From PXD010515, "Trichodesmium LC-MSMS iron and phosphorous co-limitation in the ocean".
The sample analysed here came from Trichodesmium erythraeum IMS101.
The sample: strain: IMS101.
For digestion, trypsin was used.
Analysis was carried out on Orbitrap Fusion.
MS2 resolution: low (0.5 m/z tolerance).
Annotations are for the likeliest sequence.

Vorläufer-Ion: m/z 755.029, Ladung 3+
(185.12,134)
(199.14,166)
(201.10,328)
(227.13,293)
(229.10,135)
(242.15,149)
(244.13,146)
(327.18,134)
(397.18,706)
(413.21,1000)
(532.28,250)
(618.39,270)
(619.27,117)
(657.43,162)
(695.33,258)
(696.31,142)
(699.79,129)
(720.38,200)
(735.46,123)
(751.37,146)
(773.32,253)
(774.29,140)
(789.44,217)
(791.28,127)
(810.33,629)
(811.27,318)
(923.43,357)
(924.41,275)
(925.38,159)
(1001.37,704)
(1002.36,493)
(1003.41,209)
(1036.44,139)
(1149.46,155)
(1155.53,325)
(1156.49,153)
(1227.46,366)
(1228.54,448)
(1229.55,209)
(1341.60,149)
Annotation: 695.33 is y6, 810.33 is y7, 923.43 is y8, 1036.44 is y9, 229.10 is b2, 532.28 is b4, 789.44 is b6, 1001.37 is b8, 1227.46 is b10, 242.15 is y2-H2O, 201.10 is a2, 696.31 is y6 isotope, 811.27 is y7 isotope, 1002.36 is b8 isotope
Top hit: DLFRPC[Carbamidomethyl]PDPEIIDTSC[Carbamidomethyl]SLK
Confidence: confident, 99%
Formula: C97H155N25O33S2
Calculated mass: 2262.0661 Da
Explained intensity: 41%
Protein match: Uncharacterized protein (Tery_1453, Q115T1)
Taxon: Trichodesmium erythraeum